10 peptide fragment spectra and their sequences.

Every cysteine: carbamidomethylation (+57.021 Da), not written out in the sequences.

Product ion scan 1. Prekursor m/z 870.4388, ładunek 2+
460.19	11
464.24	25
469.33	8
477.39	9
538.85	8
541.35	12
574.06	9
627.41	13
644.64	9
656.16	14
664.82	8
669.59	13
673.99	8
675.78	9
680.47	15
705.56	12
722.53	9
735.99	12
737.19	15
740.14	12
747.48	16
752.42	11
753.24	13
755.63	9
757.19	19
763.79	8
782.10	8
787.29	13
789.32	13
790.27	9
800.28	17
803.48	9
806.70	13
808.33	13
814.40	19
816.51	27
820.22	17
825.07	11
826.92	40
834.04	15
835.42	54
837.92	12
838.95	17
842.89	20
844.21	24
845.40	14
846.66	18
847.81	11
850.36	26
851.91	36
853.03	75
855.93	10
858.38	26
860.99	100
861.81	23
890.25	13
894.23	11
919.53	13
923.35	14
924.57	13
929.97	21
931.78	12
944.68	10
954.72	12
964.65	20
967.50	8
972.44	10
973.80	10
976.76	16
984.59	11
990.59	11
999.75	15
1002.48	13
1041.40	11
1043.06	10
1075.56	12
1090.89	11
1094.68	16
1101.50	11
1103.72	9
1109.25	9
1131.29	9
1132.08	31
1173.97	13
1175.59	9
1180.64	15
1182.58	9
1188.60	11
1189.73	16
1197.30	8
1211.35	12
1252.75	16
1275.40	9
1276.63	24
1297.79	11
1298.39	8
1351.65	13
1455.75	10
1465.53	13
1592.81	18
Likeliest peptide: VGLSSDKEWTGDAFVK picked at isotope +1 99%
Bonds covered: 7 of 15
Species: Ceratopteris richardii
Annotation:
860.99 → parent-H2O++
816.51 → b(8)
464.24 → y(4)
1592.81 → b(15)
1180.64 → y(10)
923.35 → y(8)
1002.48 → b(9)
541.35 → b(6)-H2O
984.59 → b(9)-H2O
1103.72 → b(10)
664.82 → b(13)-H2O++
673.99 → b(13)++

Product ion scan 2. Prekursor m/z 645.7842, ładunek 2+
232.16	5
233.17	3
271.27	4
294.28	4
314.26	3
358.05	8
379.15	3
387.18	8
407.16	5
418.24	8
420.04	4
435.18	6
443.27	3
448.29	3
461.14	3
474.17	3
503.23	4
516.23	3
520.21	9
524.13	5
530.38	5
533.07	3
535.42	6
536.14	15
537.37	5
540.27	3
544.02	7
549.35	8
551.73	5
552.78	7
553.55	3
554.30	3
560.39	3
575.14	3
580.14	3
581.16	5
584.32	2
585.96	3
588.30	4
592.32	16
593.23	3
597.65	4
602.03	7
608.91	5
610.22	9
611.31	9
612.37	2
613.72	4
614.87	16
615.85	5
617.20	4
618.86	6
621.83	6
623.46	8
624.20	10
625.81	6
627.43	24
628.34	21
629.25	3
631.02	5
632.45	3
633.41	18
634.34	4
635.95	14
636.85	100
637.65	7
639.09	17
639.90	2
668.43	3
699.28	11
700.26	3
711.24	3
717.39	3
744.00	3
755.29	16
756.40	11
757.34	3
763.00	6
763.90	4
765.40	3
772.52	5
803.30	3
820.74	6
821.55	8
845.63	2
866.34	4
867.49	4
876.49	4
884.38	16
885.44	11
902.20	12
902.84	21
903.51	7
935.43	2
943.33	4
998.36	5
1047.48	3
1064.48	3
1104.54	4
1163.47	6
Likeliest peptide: DAGYEYGTTTGR 99%
Bonds covered: 7 of 11
Species: Ceratopteris richardii
Annotation:
636.85 → parent-H2O++
755.29 → y(7)
592.32 → y(6)
884.38 → y(8)
536.14 → b(5)
699.28 → b(6)
885.44 → y(8) isotope
535.42 → y(5)
407.16 → b(4)
232.16 → y(2)
1104.54 → y(10)
593.23 → y(6) isotope
379.15 → a(4)
700.26 → b(6) isotope
1047.48 → y(9)

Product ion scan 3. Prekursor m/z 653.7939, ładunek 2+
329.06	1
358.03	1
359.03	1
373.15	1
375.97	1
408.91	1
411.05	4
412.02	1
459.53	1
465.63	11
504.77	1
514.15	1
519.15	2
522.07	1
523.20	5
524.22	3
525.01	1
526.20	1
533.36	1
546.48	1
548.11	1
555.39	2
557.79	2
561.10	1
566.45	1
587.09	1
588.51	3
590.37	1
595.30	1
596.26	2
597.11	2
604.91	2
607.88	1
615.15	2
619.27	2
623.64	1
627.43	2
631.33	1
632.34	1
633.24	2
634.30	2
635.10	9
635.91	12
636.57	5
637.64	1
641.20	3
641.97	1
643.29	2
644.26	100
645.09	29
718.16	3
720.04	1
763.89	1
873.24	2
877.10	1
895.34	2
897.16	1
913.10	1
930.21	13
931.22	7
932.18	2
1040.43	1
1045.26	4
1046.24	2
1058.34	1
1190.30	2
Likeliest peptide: EMDPDGHIYTK picked at isotope +1 99%
Bonds covered: 5 of 10
Species: Ceratopteris richardii
Annotation:
644.26 → parent-H2O++
930.21 → y(8)
465.63 → y(8)++
931.22 → y(8) isotope
523.20 → y(9)++
411.05 → y(3)
1045.26 → y(9)
718.16 → y(6)
588.51 → y(10)++
1046.24 → y(9) isotope
895.34 → b(8)
412.02 → y(3) isotope

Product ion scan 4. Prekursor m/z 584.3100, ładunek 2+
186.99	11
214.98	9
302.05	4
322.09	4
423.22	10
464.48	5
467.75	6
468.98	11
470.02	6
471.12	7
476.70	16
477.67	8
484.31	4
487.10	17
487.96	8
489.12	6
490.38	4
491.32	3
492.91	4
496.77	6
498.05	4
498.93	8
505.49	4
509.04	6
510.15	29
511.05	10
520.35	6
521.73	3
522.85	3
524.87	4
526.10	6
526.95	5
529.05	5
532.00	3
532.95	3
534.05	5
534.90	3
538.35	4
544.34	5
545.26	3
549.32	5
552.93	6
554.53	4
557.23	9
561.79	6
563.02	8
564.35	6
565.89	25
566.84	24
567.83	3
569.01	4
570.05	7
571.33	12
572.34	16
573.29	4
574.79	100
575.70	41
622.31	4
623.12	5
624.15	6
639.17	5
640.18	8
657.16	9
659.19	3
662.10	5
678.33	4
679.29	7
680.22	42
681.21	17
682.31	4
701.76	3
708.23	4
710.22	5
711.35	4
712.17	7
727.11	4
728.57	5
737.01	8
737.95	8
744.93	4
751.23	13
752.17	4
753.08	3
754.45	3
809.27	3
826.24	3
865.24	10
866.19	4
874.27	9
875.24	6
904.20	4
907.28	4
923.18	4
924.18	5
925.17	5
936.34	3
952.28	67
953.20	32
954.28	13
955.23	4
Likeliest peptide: TLSNAGLSTFR picked at isotope +1 90%
Bonds covered: 8 of 10
Annotation:
574.79 → parent-H2O++
952.28 → y(9)
680.22 → y(6)
953.20 → y(9) isotope
510.15 → y(4)
487.10 → b(5)
681.21 → y(6) isotope
476.70 → y(9)++
751.23 → y(7)
186.99 → a(2)
511.05 → y(4) isotope
865.24 → y(8)
423.22 → y(3)
657.16 → b(7)
214.98 → b(2)
640.18 → b(7)-NH3
526.10 → b(6)-H2O
623.12 → y(5)
639.17 → b(7)-H2O
322.09 → y(2)
752.17 → y(7) isotope
866.19 → y(8) isotope
302.05 → b(3)

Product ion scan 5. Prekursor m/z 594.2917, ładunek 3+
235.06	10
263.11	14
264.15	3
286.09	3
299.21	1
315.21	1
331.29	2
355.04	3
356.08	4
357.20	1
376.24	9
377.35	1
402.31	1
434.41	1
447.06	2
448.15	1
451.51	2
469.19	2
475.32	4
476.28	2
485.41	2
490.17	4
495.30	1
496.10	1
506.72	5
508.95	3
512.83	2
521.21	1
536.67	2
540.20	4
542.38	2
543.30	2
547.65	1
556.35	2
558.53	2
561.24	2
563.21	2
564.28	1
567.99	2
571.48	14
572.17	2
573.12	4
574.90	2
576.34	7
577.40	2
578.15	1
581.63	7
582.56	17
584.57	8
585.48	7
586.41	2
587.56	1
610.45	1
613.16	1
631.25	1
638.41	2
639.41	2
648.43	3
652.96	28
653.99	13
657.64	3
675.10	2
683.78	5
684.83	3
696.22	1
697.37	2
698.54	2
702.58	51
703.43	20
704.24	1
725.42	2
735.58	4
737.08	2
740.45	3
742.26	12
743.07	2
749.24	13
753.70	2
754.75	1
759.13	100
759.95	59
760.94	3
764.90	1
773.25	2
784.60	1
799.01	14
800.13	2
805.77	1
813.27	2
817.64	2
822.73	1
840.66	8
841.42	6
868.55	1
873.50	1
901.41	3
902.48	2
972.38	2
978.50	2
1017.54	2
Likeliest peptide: VYIVYYSMYGHVER picked at isotope +2 99%
Bonds covered: 6 of 13
Species: Ceratopteris richardii
Annotation:
759.13 → y(12)++
702.58 → y(11)++
652.96 → y(10)++
263.11 → b(2)
571.48 → y(9)++
742.26 → y(6)-H2O
235.06 → a(2)
376.24 → b(3)
840.66 → y(13)++
475.32 → b(4)
540.20 → y(4)
286.09 → y(2)-H2O
638.41 → b(5)
743.07 → y(6)-H2O isotope
377.35 → b(3) isotope

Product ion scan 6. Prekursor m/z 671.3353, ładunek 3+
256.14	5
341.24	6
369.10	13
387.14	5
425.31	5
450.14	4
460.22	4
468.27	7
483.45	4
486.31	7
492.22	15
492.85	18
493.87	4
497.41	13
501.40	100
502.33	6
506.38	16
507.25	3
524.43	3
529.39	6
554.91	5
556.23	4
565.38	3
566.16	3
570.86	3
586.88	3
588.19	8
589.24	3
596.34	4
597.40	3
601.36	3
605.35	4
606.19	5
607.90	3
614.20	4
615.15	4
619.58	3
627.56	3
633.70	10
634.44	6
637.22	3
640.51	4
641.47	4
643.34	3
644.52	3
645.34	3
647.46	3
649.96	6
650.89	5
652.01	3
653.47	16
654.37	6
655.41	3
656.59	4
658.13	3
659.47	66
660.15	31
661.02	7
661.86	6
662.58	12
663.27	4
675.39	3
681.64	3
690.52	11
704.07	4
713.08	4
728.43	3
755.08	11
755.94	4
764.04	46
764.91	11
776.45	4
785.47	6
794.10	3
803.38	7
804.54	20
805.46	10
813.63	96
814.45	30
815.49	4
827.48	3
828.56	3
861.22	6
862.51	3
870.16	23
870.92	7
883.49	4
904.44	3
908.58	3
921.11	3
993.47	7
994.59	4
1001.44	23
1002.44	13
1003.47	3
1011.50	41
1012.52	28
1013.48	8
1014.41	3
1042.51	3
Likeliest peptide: N[+0.9840]GTIVFLHGAPTQSYSYR 98%
Bonds covered: 12 of 17
Species: Ceratopteris richardii
Annotation:
501.40 → y(8)++
813.63 → y(14)++
764.04 → y(13)++
1011.50 → b(10)
1012.52 → b(10) isotope
870.16 → y(15)++
1001.44 → y(8)
804.54 → y(14)-H2O++
506.38 → b(10)++
1002.44 → y(8) isotope
497.41 → b(10)-H2O++
369.10 → b(4)-H2O
690.52 → y(12)++
755.08 → y(13)-H2O++
633.70 → y(11)++
588.19 → y(4)
486.31 → b(5)
803.38 → y(6)
425.31 → y(3)
387.14 → b(4)
883.49 → b(8)
589.24 → y(4) isotope
904.44 → y(7)
675.39 → y(5)

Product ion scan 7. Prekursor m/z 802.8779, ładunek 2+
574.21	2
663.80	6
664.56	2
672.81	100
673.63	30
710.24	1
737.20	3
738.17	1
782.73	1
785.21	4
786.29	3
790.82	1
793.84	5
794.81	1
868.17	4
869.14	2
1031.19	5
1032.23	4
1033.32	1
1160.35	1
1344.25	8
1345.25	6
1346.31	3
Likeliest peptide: FLPSEYGTDVDYAK 90%
Bonds covered: 4 of 13
Species: Ceratopteris richardii
Annotation:
672.81 → y(12)++
663.80 → y(12)-H2O++
1031.19 → y(9)
793.84 → parent-H2O++
868.17 → y(8)
1032.23 → y(9) isotope
737.20 → b(6)
574.21 → b(5)
869.14 → y(8) isotope
738.17 → b(6) isotope
710.24 → y(6)

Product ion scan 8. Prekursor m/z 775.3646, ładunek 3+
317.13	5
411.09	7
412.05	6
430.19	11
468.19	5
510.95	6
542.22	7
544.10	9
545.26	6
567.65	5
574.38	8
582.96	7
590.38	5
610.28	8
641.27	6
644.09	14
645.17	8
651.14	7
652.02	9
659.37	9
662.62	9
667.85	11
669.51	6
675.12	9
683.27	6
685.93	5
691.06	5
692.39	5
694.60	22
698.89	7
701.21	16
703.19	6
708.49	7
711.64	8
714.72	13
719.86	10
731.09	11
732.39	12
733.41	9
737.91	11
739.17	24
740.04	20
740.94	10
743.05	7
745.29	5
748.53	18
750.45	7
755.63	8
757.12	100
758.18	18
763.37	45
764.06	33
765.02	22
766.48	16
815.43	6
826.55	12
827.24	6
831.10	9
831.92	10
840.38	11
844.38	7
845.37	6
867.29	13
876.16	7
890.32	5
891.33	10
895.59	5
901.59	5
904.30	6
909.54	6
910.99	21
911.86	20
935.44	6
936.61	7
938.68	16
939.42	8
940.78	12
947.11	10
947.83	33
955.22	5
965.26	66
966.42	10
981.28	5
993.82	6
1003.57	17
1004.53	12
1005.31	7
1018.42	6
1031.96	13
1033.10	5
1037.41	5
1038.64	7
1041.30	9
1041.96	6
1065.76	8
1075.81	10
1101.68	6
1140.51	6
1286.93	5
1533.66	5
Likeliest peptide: GGQGESGATVENAQTYNNNLAAR picked at isotope +2 95%
Bonds covered: 8 of 22
Species: Ceratopteris richardii
Annotation:
947.83 → y(18)++
694.60 → b(15)++
644.09 → b(14)++ or b(8)
840.38 → y(15)++
430.19 → y(4)
731.09 → y(13)-H2O++
947.11 → b(19)++
831.10 → y(15)-H2O++
544.10 → b(12)++ or y(5)
844.38 → b(10)
411.09 → b(5)-H2O
582.96 → y(10)++
935.44 → y(8)
1018.42 → y(9)-H2O
1140.51 → b(13)-H2O
317.13 → y(3)
745.29 → b(9)

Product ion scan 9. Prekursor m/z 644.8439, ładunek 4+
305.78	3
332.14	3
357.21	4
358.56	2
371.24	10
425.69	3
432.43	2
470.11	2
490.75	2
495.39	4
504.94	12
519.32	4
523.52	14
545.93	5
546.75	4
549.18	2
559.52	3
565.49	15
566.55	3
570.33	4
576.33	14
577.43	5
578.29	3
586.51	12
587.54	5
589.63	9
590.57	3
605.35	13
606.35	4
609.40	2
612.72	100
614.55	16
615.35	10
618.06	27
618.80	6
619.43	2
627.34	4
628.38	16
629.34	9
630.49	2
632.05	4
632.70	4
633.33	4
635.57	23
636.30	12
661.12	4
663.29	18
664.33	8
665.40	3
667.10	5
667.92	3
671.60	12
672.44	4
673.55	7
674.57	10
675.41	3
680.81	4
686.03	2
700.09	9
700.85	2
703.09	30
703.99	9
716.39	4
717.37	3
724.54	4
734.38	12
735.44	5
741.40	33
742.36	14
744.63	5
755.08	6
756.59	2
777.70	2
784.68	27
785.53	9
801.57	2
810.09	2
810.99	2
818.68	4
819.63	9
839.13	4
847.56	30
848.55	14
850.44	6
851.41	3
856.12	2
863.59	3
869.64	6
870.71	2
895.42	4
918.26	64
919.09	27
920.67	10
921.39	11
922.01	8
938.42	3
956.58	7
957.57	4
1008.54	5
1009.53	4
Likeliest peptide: HFQTNIPGIYGIGDVIPGPMLAHK picked at isotope +1 90%
Bonds covered: 9 of 23
Species: Ceratopteris richardii
Annotation:
612.72 → y(18)+++
918.26 → y(18)++
741.40 → b(6)
703.09 → y(14)++
618.06 → y(12)++
784.68 → y(15)++
628.38 → b(5)
742.36 → b(6) isotope
523.52 → y(15)+++
671.60 → b(12)++
504.94 → b(9)++
586.51 → b(10)++
674.57 → y(13)++
371.24 → b(6)++
700.09 → b(13)++
850.44 → y(8)
1008.54 → b(9)
895.42 → b(8)
851.41 → y(8) isotope

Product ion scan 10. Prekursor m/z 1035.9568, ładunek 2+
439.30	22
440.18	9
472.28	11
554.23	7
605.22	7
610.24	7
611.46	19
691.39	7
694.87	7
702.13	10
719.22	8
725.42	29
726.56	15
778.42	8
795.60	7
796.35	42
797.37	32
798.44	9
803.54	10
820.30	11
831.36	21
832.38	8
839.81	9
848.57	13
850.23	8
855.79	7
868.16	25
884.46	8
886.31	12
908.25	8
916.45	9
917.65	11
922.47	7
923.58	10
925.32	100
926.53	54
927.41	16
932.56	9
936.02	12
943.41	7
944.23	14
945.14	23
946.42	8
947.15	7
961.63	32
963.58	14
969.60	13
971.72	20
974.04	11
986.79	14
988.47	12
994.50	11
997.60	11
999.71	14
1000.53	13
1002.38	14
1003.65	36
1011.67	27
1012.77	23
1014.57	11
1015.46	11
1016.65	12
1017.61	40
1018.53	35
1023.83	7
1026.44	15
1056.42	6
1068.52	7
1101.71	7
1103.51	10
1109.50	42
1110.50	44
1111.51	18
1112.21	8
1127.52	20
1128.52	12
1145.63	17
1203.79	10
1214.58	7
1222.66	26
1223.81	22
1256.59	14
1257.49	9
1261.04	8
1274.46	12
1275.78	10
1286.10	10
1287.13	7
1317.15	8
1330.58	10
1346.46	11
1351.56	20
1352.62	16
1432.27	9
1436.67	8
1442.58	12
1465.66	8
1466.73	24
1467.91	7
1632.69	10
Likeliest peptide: YGDGPDNELALEANGDYTR picked at isotope +1 98%
Bonds covered: 11 of 18
Species: Ceratopteris richardii
Annotation:
925.32 → y(8)
796.35 → y(7)
1109.50 → y(10)
961.63 → b(9)
725.42 → y(6)
1222.66 → y(11)
868.16 → y(16)++
439.30 → y(3)
1223.81 → y(11) isotope
831.36 → b(8)-NH3
1127.52 → b(11)-H2O
1351.56 → y(12)
611.46 → y(5)
1145.63 → b(11)
1352.62 → y(12) isotope
726.56 → y(6) isotope
1026.44 → parent-H2O++
1256.59 → b(12)-H2O
1442.58 → b(14)-NH3
1274.46 → b(12)
820.30 → a(8)
472.28 → b(5)-H2O
1014.57 → b(10)-H2O
1257.49 → b(12)-H2O isotope
440.18 → y(3) isotope
832.38 → b(8)-NH3 isotope
719.22 → b(7)
1465.66 → y(13)
778.42 → y(7)-H2O
691.39 → a(7)
605.22 → b(6)
943.41 → b(9)-H2O
554.23 → y(4)

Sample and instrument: The sample comes from Ceratopteris richardii. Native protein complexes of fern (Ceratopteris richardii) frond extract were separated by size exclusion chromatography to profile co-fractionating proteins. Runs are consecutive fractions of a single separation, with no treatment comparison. Digestion protease: trypsin. Acquisition was done on Orbitrap Fusion. The fragment scans are low resolution (about ±0.5 m/z).